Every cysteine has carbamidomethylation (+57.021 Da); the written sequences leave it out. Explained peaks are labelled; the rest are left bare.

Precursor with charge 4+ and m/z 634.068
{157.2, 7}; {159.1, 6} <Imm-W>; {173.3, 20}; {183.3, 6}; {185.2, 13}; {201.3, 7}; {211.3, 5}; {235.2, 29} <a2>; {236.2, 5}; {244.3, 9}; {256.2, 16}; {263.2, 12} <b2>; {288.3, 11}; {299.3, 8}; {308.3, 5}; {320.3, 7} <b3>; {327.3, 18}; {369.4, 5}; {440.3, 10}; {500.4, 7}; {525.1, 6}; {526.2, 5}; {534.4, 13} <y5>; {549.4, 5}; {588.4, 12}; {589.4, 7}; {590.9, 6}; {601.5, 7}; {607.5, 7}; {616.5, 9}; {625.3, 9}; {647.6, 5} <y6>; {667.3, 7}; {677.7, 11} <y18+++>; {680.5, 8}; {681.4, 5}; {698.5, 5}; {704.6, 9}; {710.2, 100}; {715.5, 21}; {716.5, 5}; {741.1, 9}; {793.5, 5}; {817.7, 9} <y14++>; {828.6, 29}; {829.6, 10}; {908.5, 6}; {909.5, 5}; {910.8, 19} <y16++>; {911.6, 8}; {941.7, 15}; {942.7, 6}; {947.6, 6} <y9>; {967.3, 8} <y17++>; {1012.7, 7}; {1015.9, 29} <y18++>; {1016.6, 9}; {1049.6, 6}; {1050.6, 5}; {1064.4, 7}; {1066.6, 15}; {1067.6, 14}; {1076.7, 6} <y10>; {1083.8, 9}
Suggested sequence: VYGSPPISVSWFHEGNEISSGRK
Confidence: 99%
Monoisotopic mass: 2532.2397 Da
Share of listed intensity explained: 23%
Cleavages seen: 10 of 22
Taxon: Homo sapiens
Neutral mass: 2532.243 Da
Order not shown by the fragments: V1-Y2, S4-P5, S8-V9, S10-H13, G15-E17, S19-K23

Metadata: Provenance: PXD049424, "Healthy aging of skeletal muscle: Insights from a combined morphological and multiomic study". Species of origin: Homo sapiens. Sample conditions: material: skeletal muscle biopsy; clinical group: healthy (no neuromuscular disorder); extract: whole tissue protein lysate, tryptic digest. Digested with trypsin. MS/MS on Orbitrap Fusion Lumos, fragmentation by HCD. Low-resolution MS/MS; allow 0.5 m/z on fragment masses.